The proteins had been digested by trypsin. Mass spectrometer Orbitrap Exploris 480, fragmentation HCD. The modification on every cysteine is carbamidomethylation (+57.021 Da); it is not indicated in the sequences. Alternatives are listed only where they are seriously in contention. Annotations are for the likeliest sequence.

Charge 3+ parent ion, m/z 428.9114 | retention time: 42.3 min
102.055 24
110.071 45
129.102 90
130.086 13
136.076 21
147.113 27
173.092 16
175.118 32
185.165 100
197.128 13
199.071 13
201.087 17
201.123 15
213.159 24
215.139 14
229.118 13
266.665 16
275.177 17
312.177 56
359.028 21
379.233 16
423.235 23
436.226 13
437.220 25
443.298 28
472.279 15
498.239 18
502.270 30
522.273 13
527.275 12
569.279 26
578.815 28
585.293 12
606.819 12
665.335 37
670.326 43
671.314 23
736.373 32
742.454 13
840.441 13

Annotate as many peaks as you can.
175.118  y1
502.270  y5
665.335  y6
736.373  y7
437.220  y8++
522.273  y10++
578.815  y11++
275.177  b5++
266.665  b5-NH3++
423.235  parent-NH3+++
110.071  H immonium
136.076  Y immonium

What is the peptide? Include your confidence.
KLGIHAYGNVGR
Match probability: 0.99
Runners-up: none

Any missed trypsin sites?
The peptide has 1, after K1.

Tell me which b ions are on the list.
b5.

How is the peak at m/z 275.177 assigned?
m/z: 275.177 | Ion: b5++ | Description: the first 5 residues (KLGIH), charge 2+